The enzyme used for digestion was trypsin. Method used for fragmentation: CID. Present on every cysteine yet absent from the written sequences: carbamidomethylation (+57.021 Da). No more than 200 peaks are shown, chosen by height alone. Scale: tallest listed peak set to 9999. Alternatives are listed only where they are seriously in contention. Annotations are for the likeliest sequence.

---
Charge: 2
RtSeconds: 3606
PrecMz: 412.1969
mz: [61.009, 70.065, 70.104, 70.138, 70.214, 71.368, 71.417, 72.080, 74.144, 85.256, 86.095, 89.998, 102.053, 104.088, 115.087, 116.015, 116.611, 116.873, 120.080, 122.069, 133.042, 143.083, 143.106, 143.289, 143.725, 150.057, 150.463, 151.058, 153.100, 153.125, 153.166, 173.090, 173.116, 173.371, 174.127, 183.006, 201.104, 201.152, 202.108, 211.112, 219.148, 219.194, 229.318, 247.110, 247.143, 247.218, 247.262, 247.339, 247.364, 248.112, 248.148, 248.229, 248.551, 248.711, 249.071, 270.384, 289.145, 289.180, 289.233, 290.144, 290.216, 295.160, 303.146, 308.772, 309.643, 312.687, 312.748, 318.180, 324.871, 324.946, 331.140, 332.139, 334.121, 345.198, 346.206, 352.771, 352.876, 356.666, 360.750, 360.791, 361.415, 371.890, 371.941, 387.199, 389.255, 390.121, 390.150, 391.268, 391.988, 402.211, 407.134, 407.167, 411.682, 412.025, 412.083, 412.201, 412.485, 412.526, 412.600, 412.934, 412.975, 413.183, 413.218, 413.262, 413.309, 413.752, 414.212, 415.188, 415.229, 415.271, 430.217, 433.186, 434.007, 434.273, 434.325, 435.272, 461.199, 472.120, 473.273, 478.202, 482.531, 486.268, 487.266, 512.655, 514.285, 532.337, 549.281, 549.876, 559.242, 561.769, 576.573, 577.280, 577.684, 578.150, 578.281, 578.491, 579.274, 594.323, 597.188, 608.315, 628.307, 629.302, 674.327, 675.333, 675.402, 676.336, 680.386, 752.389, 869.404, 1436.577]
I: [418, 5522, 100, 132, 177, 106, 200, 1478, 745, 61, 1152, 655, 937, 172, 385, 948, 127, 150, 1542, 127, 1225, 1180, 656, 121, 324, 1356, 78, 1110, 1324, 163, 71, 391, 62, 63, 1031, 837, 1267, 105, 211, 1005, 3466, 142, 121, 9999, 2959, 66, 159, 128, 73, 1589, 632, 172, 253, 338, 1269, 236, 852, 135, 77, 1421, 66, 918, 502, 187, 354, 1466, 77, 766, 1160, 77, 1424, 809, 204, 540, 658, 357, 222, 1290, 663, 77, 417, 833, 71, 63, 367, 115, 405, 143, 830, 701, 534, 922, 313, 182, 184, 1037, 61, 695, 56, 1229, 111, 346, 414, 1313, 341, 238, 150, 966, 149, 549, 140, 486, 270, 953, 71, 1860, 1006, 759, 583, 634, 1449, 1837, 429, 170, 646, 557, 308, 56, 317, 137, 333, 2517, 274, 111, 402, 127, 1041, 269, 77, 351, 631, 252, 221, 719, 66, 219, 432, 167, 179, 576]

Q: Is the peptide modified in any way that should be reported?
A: None.

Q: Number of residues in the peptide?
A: Number of residues: 7.

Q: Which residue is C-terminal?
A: Methionine (M).

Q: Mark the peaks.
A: 150.057 y1, 247.110 y2, 407.134 y3, 247.143 b2, 346.206 b3, 577.280 b5, 674.327 b6, 219.148 a2, 549.281 a5, 331.140 int. VAC, 70.065 immonium P, 72.080 immonium V, 120.080 immonium F, 133.042 immonium C(cam), 578.281 b5 isotope

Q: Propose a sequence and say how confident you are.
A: FVVACPM [0.90]

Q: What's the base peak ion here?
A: The identity of the m/z 247.110 peak is y2: the last 2 residues (PM), charge 1+.

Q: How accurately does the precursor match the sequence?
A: +2.9 ppm, based on a calculated m/z of 412.1957.

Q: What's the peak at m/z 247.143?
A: m/z 247.143 is labelled b2, which refers to the first 2 residues (FV), charge 1+.

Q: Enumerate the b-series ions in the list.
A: b2, b3, b5 and b6.